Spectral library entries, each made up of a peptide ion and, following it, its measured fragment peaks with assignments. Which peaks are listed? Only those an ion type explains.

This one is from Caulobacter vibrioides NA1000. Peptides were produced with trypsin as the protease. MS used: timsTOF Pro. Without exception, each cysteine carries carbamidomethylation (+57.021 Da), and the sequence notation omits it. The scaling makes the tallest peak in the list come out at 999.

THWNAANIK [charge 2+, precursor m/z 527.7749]
239.112 281 b2
260.198 197 y2
371.166 59 int(NAAN)
374.240 187 y3
398.181 91 b7^2
407.178 56 b3-H2O
425.191 86 b3
445.281 54 y4
454.715 46 b8^2
516.313 90 y5
610.279 51 b5
630.356 275 y6
663.299 65 b6-H2O
795.356 309 b7
816.437 999 y7
953.497 263 y8
Certainty: 0.99

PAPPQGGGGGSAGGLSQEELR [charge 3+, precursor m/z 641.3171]
288.203 45 y2
323.172 56 int(PPQ)
380.194 75 int(PPQG)
417.245 113 y3
437.217 28 int(PPQGG)
463.266 37 a5
491.261 116 b5
528.282 27 y4-H2O
546.286 370 y4
605.303 117 b7
662.328 70 b8
674.349 30 y5
719.354 39 b9
743.359 104 y6-H2O
761.378 999 y6
776.369 120 b10
845.388 336 b11-H2O
863.399 241 b11
874.467 115 y7
913.476 56 y8-H2O
916.429 149 b12-H2O
931.481 105 y8
934.439 68 b12
973.440 46 b13-H2O
988.504 428 y9
991.467 138 b13
1030.474 56 b14-H2O
1048.480 231 b14
1059.551 34 y10
1161.563 34 b15
1248.592 35 b16
1735.817 43 y19-H2O
Certainty: 0.99

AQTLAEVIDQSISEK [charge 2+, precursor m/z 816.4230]
258.141 79 y2-H2O
276.154 89 y2
284.121 168 b3-NH3
301.150 330 b3
363.183 163 y3
386.241 285 a4
396.217 122 b4-H2O
413.242 68 int(LAEV)
414.236 320 b4
467.255 70 b5-H2O
563.303 519 y5
596.302 181 b6-H2O
614.310 828 b6
691.368 234 y6
695.376 85 b7-H2O
707.870 85 y13-H2O^2
713.376 256 b7
716.877 77 y13^2
717.380 108 y13^2 M+1
806.389 567 y7
807.417 67 precursor-H2O^2
807.910 124 precursor-NH3^2
826.460 95 b8
902.440 77 y8-NH3
919.471 999 y8
1018.541 454 y9
1069.547 121 b10
1147.596 190 y10
1218.623 361 y11
1251.649 96 b12-H2O
1432.753 82 y13
1631.849 373 precursor
Certainty: 0.99